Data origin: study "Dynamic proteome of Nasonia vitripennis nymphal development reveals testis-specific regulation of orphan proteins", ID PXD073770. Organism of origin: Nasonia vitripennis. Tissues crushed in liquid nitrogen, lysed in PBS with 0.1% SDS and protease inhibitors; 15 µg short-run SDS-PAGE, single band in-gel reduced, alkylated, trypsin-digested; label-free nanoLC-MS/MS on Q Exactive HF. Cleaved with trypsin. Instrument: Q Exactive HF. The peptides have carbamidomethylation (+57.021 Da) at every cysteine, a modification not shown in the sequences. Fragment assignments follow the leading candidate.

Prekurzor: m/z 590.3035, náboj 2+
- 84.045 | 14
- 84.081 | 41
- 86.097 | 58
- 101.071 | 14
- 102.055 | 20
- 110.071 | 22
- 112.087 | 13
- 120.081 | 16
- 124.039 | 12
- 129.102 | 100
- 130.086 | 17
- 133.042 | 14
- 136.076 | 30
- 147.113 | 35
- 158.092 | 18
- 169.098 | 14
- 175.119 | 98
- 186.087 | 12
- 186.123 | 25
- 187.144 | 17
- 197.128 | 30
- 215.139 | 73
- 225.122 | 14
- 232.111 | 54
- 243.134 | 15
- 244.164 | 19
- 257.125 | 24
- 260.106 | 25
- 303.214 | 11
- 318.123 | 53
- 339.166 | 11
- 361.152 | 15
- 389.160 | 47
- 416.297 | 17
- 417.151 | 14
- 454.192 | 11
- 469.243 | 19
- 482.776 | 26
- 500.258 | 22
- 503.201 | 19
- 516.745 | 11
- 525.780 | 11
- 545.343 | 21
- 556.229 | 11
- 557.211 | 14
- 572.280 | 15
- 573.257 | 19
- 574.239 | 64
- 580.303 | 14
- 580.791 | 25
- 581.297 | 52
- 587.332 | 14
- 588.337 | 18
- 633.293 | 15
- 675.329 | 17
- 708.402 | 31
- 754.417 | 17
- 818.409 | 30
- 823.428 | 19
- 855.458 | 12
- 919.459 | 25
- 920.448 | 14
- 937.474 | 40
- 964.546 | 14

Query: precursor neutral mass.
1178.592 Da. Working: subtract the proton mass 1.00728 from the m/z, then multiply by 2.

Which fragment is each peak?
147.113 -> y1 +K, 303.214 -> y2 +R, 416.297 -> y3 +I, 545.343 -> y4 +E, 708.402 -> y5 +Y, 823.428 -> y6 +D, 937.474 -> y7 +N, 469.243 -> y7++, 525.780 -> y8++ +L, 243.134 -> b2 +EL, 129.102 -> y1-H2O, 130.086 -> y1-NH3, 919.459 -> y7-H2O, 920.448 -> y7-NH3, 225.122 -> b2-H2O, 339.166 -> b3-H2O, 454.192 -> b4-H2O, 102.055 -> a1, 215.139 -> a2, 581.297 -> p-H2O++, 84.045 -> imm(E-H2O), 84.081 -> imm(K-NH3), 86.097 -> imm(L/I), 112.087 -> imm(R-NH3), 136.076 -> imm(Y)

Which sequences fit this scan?
ELNDYEIRK (0.99)

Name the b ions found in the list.
b2.